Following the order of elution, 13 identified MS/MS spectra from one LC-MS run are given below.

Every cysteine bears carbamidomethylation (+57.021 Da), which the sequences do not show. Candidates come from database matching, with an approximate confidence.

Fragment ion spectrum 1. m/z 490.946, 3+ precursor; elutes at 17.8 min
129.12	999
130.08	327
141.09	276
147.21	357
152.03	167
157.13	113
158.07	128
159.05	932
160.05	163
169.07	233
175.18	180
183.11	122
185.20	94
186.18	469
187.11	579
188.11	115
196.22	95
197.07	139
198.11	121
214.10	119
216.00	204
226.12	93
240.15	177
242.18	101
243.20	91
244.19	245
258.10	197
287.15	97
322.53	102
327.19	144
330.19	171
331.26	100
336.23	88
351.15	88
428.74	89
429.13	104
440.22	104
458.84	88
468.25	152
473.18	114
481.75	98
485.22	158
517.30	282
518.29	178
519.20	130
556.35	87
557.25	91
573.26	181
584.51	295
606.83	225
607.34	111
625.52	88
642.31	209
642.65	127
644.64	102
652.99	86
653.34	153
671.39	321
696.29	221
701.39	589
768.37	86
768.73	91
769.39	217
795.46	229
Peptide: KIENVSVGANSKPK - near certain
Modifications: none | Matched intensity: 35%
Marked peaks:
y1-H2O 129.12
y1 147.21
b3 2+ 186.18
y3 2+ 187.11
b2 242.18
y2 244.19
b6 2+ 336.23
y7 2+ 351.15
b4-NH3 468.25
y5-NH3 or a5 556.35
y5 573.26
b6-H2O 653.34
b6 671.39
y7 701.39

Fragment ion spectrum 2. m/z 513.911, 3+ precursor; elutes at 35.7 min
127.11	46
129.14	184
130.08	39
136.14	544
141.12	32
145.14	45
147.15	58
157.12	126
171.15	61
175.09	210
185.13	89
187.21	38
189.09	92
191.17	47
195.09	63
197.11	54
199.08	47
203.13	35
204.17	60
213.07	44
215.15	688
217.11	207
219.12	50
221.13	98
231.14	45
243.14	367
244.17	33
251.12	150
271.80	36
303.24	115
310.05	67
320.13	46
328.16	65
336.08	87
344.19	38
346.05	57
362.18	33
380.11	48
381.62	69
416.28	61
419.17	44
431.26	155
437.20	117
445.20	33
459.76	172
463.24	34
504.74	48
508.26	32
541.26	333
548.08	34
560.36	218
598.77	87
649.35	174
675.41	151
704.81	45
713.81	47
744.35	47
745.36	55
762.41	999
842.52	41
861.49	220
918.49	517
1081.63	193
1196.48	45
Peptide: LETDYGVSDEQKR - near certain
Modifications: none | Matched intensity: 67%
Marked peaks:
Y immonium 136.14
y1-H2O 157.12
y1 175.09
a2 215.15
b2 243.14
y2 303.24
b3 344.19
y6 2+ 381.62
y8 2+ 459.76
y9 2+ 541.26
y4 560.36
y10 2+ 598.77
y11 2+ 649.35
y5 675.41
y12-H2O 2+ 704.81
y12 2+ 713.81
y6-H2O 744.35
y6-NH3 745.36
y6 762.41
y7 861.49
y8 918.49
y9 1081.63
y10 1196.48

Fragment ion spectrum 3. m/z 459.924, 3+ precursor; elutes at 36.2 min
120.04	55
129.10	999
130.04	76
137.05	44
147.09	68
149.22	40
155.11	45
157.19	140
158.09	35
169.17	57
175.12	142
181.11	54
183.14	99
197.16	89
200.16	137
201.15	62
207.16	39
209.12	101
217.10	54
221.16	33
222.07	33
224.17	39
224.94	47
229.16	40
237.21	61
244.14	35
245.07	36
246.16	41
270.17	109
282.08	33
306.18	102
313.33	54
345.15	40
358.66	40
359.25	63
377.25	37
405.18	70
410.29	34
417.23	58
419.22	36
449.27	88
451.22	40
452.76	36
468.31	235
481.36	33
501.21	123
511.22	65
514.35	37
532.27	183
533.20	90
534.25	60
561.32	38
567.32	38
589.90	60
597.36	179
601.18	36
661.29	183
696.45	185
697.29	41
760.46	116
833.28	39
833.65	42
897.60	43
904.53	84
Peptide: AKLPAHVEPM[Oxidation]IR - near certain
Modifications: oxidation on M10 | Matched intensity: 28%
Marked peaks:
b3 2+ or y1-H2O 157.19
y1 175.12
b2-NH3 183.14
b2 200.16
y2-H2O 270.17
b3 313.33
b7 2+ 359.25
b4 410.29
y3-H2O 417.23
y7 2+ 449.27
b5 481.36
y4 532.27
y10 2+ 589.90
y5 661.29
y6 760.46
y7 897.60

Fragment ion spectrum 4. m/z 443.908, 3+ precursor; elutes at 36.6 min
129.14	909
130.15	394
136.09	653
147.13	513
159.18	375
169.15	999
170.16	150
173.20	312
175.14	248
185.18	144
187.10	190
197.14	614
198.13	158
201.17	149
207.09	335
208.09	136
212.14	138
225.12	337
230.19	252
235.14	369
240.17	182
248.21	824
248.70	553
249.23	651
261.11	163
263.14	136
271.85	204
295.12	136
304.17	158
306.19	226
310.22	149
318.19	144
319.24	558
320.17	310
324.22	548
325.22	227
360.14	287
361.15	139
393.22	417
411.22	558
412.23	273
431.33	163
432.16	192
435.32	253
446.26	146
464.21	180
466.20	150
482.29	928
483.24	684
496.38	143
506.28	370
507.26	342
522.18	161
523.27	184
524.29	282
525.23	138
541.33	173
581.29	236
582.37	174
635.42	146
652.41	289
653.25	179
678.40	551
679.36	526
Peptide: SVHSLQPVYATK - near certain
Modifications: none | Matched intensity: 47%
Marked peaks:
y1-H2O 129.14
Y immonium 136.09
y1 147.13
a2 159.18
b2-H2O 169.15
b2 187.10
y2-H2O 230.19
y2 248.21
b3-H2O 306.19
y3 319.24
b3 324.22
b4-H2O 393.22
b4 411.22
y4 482.29
b9 2+ or b5-H2O 506.28
b5 524.29
y5 581.29
b6 652.41
y6 678.40

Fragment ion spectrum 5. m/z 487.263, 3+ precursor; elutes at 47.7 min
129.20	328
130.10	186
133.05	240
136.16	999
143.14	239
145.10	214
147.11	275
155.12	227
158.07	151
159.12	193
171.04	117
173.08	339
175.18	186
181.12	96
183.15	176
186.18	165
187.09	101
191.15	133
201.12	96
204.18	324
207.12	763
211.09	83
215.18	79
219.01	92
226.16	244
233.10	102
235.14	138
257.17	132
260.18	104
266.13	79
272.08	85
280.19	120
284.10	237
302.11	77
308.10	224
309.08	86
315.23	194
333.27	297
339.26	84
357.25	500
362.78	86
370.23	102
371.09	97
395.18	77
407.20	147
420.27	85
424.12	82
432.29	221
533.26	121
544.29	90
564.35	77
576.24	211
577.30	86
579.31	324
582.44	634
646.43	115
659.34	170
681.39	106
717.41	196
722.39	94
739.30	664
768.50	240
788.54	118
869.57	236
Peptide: EATASMTSVPKPLK - near certain
Modifications: none | Matched intensity: 24%
Marked peaks:
y1 147.11
a2 173.08
b2 201.12
y2 260.18
b3-H2O 284.10
b3 302.11
y3-H2O 339.26
y3 357.25
y10 2+ 544.29
y5-H2O 564.35
y5 582.44
y6 681.39
y7 768.50
y8 869.57

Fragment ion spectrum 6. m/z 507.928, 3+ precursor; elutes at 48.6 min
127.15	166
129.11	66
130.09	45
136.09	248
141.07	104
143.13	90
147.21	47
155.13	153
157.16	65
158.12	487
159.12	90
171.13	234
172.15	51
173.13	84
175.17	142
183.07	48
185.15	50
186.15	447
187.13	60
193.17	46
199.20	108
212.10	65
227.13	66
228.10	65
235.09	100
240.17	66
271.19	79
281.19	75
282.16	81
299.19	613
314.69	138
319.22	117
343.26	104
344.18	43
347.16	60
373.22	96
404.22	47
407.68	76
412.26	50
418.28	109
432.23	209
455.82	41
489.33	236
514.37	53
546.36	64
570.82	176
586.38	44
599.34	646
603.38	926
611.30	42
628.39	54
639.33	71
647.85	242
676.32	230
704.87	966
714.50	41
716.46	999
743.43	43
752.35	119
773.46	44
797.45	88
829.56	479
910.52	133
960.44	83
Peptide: LGGPGYYGEVRPTR - near certain
Modifications: none | Matched intensity: 42%
Marked peaks:
Y immonium 136.09
a2 143.13
y1-H2O 157.16
y1-NH3 158.12
b2 171.13
y1 175.17
y5 2+ 314.69
y3 373.22
y7 2+ 407.68
y11 3+ 432.23
y8 2+ 489.33
y9 2+ 570.82
y10 2+ 599.34
y5-NH3 611.30
y5 628.39
y11 2+ 647.85
y12 2+ 676.32
y13 2+ 704.87
y7-NH3 797.45
y8-NH3 960.44

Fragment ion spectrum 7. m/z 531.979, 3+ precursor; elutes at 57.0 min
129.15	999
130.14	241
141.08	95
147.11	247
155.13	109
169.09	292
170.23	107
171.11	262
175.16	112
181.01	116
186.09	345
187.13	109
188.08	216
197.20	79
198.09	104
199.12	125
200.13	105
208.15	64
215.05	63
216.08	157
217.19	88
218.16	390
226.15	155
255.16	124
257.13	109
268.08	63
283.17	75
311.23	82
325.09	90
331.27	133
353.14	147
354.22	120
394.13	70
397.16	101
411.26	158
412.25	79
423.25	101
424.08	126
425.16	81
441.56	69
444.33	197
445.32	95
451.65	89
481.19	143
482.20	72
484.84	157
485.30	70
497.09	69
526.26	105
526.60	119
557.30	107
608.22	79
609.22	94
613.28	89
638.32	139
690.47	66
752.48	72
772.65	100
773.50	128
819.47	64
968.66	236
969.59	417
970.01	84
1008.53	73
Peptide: QSGPAGKPVNTLLLAK - near certain
Modifications: none | Matched intensity: 46%
Marked peaks:
y1-H2O 129.15
y1 147.11
b4 2+ 186.09
a2 188.08
b2-H2O 198.09
b2-NH3 199.12
b2 216.08
y2 218.16
b3-H2O 255.16
y3 331.27
b4-NH3 or b8-H2O 2+ 353.14
b5-H2O 423.25
y13 3+ 441.56
y4 444.33
b6-NH3 481.19
y9 2+ 484.84
parent-H2O 3+ 526.26
y5 557.30
b7-H2O 608.22
y9 968.66

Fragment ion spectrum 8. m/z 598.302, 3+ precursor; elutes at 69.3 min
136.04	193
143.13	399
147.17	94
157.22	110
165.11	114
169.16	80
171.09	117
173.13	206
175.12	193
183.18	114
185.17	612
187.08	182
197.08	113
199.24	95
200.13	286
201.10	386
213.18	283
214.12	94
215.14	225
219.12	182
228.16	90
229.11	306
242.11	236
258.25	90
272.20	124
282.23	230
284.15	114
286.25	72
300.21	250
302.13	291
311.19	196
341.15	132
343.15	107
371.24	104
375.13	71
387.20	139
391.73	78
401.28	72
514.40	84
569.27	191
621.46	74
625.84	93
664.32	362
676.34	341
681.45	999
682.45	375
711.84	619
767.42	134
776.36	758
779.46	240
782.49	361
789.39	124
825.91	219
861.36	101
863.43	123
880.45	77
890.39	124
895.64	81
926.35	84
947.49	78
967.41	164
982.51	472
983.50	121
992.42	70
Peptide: AAVEATIQESYAMRPR - near certain
Modifications: none | Matched intensity: 29%
Marked peaks:
Y immonium 136.04
b2 143.13
y1 175.12
b3 242.11
y2 272.20
b4 371.24
y9 2+ 569.27
y10 2+ 625.84
y11 2+ 676.34
y12 2+ 711.84
y13 2+ 776.36
y14 2+ 825.91
y15 2+ 861.36
y7-NH3 863.43
y7 880.45
y8-NH3 992.42

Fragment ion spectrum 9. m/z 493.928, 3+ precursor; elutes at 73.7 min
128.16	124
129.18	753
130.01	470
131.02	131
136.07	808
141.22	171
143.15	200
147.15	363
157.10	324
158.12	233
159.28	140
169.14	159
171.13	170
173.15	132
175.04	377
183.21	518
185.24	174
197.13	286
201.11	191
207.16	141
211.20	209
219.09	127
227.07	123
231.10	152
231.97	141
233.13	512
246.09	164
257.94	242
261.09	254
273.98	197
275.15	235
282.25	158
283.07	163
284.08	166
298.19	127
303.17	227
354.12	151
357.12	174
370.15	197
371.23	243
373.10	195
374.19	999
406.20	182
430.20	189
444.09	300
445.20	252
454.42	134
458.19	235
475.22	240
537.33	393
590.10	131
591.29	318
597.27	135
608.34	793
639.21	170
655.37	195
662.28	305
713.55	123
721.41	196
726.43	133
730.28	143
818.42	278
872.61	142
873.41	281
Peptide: KYPCIPLAYAAGR - near certain
Modifications: only the fixed ones | Matched intensity: 33%
Marked peaks:
Y immonium 136.07
y1-H2O 157.10
y1 175.04
b2-NH3 or b4 2+ 275.15
y3 303.17
y4-NH3 357.12
b3-H2O or b6-H2O 2+ 371.23
y4 374.19
y5 537.33
y6 608.34
b5 662.28
y7 721.41
y8 818.42

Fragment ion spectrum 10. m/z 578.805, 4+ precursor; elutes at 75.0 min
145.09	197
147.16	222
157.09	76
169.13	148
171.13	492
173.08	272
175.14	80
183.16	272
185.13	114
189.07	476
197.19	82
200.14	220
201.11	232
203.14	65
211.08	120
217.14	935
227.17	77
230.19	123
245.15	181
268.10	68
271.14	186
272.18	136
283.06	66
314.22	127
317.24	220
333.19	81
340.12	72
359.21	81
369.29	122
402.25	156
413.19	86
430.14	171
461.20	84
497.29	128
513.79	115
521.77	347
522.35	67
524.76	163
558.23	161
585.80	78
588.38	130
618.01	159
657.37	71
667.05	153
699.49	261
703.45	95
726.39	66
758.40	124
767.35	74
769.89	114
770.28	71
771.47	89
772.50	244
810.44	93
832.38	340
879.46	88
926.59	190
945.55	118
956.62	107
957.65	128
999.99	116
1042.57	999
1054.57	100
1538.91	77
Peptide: TDPFGGAKPVATKPIEDGVDGLK - near certain
Modifications: none | Matched intensity: 45%
Marked peaks:
y1 147.16
a2 189.07
b2 217.14
b3 314.22
y3 317.24
b4 461.20
y15 3+ 513.79
y11 2+ 585.80
y6 588.38
y19 3+ 618.01
y20 3+ 667.05
y21 3+ 699.49
y7 703.45
y15 2+ 769.89
y8 832.38
y19 2+ 926.59
y9 945.55
y20 2+ 999.99
y10 1042.57
y15 1538.91

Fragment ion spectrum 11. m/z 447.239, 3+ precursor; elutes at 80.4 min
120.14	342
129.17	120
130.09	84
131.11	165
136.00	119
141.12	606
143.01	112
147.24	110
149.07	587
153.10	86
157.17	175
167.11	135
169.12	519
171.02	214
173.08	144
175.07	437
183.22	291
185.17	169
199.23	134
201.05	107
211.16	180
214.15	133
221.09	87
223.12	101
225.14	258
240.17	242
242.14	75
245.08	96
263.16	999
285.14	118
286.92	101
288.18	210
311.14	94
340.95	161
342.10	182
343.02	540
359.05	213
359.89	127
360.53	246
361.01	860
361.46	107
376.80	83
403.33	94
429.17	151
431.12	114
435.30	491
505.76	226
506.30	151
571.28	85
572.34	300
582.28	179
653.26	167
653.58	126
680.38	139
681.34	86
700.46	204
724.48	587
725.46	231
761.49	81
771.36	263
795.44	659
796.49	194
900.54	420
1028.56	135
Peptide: TPLQEAQHFLR - near certain
Modifications: none | Matched intensity: 22%
Marked peaks:
F immonium 120.14
y1 175.07
b2 199.23
b5 2+ 285.14
y4 2+ 286.92
y2 288.18
y3 435.30
y9 2+ 571.28
y4 572.34
y5 700.46
y6 771.36
y7 900.54
y8 1028.56

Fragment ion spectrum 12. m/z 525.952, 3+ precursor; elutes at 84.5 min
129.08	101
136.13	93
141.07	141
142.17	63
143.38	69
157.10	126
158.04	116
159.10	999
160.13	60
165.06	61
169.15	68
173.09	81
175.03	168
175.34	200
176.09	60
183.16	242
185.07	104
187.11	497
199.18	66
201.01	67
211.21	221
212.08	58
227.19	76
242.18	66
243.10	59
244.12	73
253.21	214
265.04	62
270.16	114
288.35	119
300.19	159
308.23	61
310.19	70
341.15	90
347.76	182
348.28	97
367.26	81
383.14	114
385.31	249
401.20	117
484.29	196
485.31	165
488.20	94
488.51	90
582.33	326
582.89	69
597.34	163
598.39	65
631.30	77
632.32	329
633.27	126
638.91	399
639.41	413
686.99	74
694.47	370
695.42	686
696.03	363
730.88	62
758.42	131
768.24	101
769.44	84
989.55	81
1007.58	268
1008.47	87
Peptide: DALLRPYDGSSLLR - near certain
Modifications: none | Matched intensity: 49%
Marked peaks:
Y immonium 136.13
y1-H2O 157.10
a2 159.10
b2-H2O 169.15
y1 175.34
b2 187.11
y2-H2O 270.16
y2 or y5 2+ 288.35
b3 300.19
a4 385.31
y3 401.20
y4 488.20
y10 2+ 582.33
y6 632.32
y6 13C 633.27
y11 2+ 638.91
y12 2+ 695.42
y13 2+ 730.88
y9 1007.58
y9 13C 1008.47

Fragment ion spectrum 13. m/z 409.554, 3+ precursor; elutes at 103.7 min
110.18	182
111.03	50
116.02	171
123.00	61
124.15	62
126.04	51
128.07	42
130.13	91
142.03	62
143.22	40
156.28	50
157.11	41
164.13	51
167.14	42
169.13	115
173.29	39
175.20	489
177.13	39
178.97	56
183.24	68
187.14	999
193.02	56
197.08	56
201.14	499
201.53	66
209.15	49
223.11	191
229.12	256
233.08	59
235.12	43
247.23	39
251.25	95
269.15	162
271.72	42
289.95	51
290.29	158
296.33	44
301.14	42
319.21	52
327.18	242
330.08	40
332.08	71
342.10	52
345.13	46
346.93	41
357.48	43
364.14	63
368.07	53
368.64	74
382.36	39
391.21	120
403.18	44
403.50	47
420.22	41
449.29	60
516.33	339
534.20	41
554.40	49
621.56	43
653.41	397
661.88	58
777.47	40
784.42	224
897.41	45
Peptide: TLDLMHLLDR - near certain
Modifications: none | Matched intensity: 44%
Marked peaks:
H immonium 110.18
y1 175.20
a2 187.14
y2 290.29
y5 2+ 327.18
y3 403.18
y7 2+ 449.29
y4 516.33
y5 653.41
y6 784.42

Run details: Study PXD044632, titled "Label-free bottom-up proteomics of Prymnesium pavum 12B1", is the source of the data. Derived from Prymnesium parvum. Sample conditions: strain: 12B1; material: lyophilized cell pellet; extract: tryptic peptides (urea/SDS lysate). The proteins were cleaved with trypsin. Spectra were acquired by HCD fragmentation; the instrument was Orbitrap Fusion. Low-resolution MS/MS; allow 0.5 m/z on fragment masses.